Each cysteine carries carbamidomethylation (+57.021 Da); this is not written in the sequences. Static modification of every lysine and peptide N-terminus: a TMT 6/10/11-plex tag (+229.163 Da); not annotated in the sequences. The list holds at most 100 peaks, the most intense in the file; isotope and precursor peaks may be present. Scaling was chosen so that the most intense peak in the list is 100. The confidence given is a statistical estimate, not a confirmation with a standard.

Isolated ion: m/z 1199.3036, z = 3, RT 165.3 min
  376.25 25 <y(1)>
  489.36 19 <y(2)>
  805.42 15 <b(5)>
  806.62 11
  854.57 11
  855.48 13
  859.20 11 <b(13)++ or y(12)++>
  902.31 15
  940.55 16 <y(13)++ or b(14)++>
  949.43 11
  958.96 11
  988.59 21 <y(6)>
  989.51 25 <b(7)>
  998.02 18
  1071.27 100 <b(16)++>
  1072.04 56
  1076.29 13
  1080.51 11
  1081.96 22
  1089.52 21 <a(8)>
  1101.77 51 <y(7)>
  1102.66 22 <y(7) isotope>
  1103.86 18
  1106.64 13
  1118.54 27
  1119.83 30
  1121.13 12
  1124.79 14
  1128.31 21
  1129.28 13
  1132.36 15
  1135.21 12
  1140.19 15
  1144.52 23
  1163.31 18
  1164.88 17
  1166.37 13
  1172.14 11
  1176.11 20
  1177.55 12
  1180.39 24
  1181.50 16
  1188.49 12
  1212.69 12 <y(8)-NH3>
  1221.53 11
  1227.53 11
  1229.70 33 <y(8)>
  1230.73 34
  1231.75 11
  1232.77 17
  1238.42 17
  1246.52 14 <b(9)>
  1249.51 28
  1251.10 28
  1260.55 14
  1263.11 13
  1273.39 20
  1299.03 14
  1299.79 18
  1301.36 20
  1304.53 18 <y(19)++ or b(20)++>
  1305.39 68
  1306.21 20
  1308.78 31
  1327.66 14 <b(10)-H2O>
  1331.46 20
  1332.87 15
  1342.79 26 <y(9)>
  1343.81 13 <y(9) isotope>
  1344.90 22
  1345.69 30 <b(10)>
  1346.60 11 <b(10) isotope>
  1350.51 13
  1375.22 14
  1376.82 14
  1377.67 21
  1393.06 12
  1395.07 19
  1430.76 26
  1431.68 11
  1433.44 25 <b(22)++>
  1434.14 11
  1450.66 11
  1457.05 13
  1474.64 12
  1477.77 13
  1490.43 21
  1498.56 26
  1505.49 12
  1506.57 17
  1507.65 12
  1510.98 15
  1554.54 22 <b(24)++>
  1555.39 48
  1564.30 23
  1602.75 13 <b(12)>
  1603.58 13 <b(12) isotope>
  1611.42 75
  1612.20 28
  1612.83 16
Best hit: TLM(+15.99)VDPSQEVQENYNFLLQLQEELLK
Chance of being right: 0.99
Elemental formula: C155[13C]8H261N35[15N]2O51S; Theoretical neutral mass: 3594.8897 Da; Precursor error: -0.2 ppm; Explained intensity: 28%; Bond coverage: 13 of 25; From protein: FACT complex subunit SPT16 (SUPT16H, Q9Y5B9); Protein's organism: Homo sapiens

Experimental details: Organism of origin: Homo sapiens. Sample conditions: fraction: 17. The peptides result from digestion with trypsin. Acquisition: CID on Orbitrap Fusion Lumos. Expect fragment mass errors of up to 0.5 m/z.